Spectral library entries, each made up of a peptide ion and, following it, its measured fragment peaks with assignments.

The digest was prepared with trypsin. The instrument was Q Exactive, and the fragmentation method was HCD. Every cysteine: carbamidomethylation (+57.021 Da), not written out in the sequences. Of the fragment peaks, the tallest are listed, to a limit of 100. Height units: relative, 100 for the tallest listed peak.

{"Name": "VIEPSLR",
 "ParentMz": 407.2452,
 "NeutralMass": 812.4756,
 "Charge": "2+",
 "mz_array": [64.973, 66.814, 69.071, 70.066, 72.081, 84.045, 84.081, 86.097, 97.395, 102.055, 110.072, 120.081, 129.102, 130.086, 136.076, 143.118, 147.076, 147.113, 159.076, 169.134, 171.113, 173.128, 175.119, 181.097, 185.165, 191.118, 197.128, 199.180, 201.123, 209.092, 213.160, 215.139, 219.113, 229.118, 233.165, 236.648, 243.134, 251.068, 261.159, 288.203, 294.144, 294.180, 356.720, 358.207, 375.235, 455.261, 470.271, 472.288, 516.314, 583.319, 601.330, 615.380, 714.415],
 "intensity_array": [1, 1, 1, 15, 53, 3, 5, 100, 3, 3, 3, 15, 8, 5, 7, 4, 3, 10, 1, 5, 3, 2, 13, 2, 83, 2, 5, 3, 3, 3, 26, 6, 4, 2, 30, 5, 5, 7, 16, 2, 2, 1, 3, 1, 5, 2, 2, 54, 2, 5, 25, 2, 3],
 "label": ["", "", "", "imm P", "imm V", "imm E-H2O", "", "imm L/I", "", "imm E", "", "", "", "", "", "", "", "", "", "", "", "int(SL-CO)", "y1", "", "a2", "", "", "", "int(SL)", "", "b2", "int(IE-CO)", "", "", "", "y4^2+", "int(IE)", "", "", "y2", "", "", "", "y3-NH3", "y3", "y4-NH3", "", "y4", "", "y5-H2O", "y5", "", "y6"]}
Reliability: near certain, 98%

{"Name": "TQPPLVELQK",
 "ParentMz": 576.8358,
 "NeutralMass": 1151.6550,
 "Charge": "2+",
 "mz_array": [84.045, 84.081, 86.097, 87.056, 93.070, 95.086, 97.394, 101.071, 102.055, 102.617, 109.102, 110.072, 119.082, 119.086, 120.081, 129.066, 129.102, 130.086, 136.076, 137.096, 141.102, 147.113, 158.118, 159.092, 172.097, 173.129, 175.119, 183.149, 185.165, 186.088, 187.086, 195.076, 200.092, 201.123, 202.107, 202.118, 204.134, 207.113, 210.025, 211.144, 212.103, 215.139, 217.097, 218.150, 223.108, 230.077, 230.113, 235.108, 244.166, 251.068, 251.102, 258.145, 261.090, 264.159, 272.175, 308.185, 326.196, 350.134, 359.120, 388.256, 407.265, 413.755, 462.281, 475.287, 483.713, 517.299, 536.309, 559.236, 604.330, 616.367, 649.390, 706.336, 729.451, 777.452, 790.465, 795.462, 826.501, 919.466, 923.555],
 "intensity_array": [4, 4, 17, 2, 6, 5, 2, 3, 3, 2, 3, 2, 27, 3, 13, 1, 9, 2, 5, 2, 4, 9, 3, 3, 100, 3, 2, 1, 1, 2, 1, 15, 7, 4, 2, 2, 3, 20, 3, 2, 4, 3, 1, 3, 5, 4, 30, 5, 2, 8, 3, 2, 2, 4, 2, 2, 7, 2, 2, 2, 2, 10, 53, 1, 6, 2, 4, 2, 2, 2, 3, 2, 2, 4, 2, 2, 9, 3, 29],
 "label": ["imm E-H2O", "imm K-NH3", "imm L/I", "", "", "", "", "imm Q", "imm E", "", "", "", "", "", "", "", "y1-H2O", "y1-NH3", "", "", "", "y1", "", "", "", "", "", "", "", "", "", "", "", "", "", "a2", "", "", "", "", "b2-H2O", "", "", "", "", "", "b2", "", "", "", "", "y2-NH3", "", "", "", "", "", "", "", "y3", "int(PPLV)", "y7^2+", "y8^2+", "", "", "y4", "int(PPLVE)", "", "", "y5", "int(PPLVEL)", "", "y6", "", "", "", "y7", "", "y8"]}
Reliability: near certain, 99%